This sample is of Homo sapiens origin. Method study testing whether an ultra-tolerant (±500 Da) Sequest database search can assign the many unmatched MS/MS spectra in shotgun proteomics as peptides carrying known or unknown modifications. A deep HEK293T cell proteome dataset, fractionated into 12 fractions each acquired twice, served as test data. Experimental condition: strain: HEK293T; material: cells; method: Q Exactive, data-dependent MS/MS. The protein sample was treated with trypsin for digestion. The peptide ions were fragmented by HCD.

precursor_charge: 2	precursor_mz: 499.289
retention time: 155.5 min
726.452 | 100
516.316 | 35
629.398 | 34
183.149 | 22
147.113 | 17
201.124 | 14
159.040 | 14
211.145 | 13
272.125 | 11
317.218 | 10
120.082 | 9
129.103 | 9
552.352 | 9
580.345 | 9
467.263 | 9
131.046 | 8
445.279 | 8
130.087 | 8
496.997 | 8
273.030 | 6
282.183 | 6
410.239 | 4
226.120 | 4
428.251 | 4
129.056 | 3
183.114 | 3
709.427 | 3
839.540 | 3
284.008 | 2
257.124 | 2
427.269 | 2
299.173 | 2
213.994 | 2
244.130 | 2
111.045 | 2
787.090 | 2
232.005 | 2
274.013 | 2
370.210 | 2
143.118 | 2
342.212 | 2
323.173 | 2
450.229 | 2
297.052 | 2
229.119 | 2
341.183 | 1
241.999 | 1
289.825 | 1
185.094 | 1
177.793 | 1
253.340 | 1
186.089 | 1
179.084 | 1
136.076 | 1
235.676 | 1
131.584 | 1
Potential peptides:
1) (carb)-DLPLAQGIK, probability 0.99
Chemical formula: C44H76N12O14; Calculated monoisotopic mass: 996.5604 Da; Cleavages seen: 7 of 8; Protein: Alpha-aminoadipic semialdehyde dehydrogenase (ALDH7A1, P49419); Location: 529-537; Precursor neutral mass: 996.563 Da
Fragment annotation:
129.103: y(1)-H2O
130.087: y(1)-NH3
131.046: a(1)
147.113: y(1)
159.040: b(1)
183.149: int LP-CO
186.089: int QG
211.145: int LP
244.130: a(2)
257.124: int AQG
272.125: b(2)
282.183: int PLA
299.173: int QGI
317.218: y(3)
341.183: a(3)
370.210: int LAQG
410.239: int PLAQ
427.269: y(4)-H2O
428.251: y(4)-NH3
445.279: y(4)
467.263: int PLAQG
516.316: y(5)
580.345: int PLAQGI
629.398: y(6)
709.427: y(7)-NH3
726.452: y(7)
839.540: y(8)